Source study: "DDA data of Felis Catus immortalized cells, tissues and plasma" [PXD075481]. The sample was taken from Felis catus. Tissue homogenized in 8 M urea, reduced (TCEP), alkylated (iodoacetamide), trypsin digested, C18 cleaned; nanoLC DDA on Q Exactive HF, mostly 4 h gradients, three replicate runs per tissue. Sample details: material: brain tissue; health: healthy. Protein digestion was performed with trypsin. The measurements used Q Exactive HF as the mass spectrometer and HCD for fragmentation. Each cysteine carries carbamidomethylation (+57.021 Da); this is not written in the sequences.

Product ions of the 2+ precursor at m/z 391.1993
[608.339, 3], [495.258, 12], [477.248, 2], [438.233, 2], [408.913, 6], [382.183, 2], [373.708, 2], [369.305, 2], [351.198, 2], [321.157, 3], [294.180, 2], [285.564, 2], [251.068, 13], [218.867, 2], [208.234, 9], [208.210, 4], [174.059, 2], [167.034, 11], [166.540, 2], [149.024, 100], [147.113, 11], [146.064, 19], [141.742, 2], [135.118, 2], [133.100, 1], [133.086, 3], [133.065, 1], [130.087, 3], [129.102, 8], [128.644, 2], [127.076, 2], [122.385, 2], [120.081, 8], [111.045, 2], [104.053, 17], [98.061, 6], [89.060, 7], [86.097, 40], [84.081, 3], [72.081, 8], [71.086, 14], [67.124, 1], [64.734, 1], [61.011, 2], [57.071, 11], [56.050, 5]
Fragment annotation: 86.097: imm(L/I); 146.064: a1+; 104.053: imm(M); 495.258: y5+; 147.113: y1+; 120.081: imm(F); 129.102: y1-H2O+; 84.081: imm(K-NH3); 608.339: y6+; 130.087: y1-NH3+; 438.233: y4+; 174.059: b1+; 351.198: y3+; 477.248: y5-H2O+; 294.180: y2+
Candidate peptides:
- [+42.0106]-MLGSGFK (prob. 99%)
Chemical formula: C35H56N8O10S
Mass error: +0.0 ppm
Matched intensity: 38%
From protein: IST1 homolog (IST1, A0ABI7WBL2)
Protein's organism: Felis catus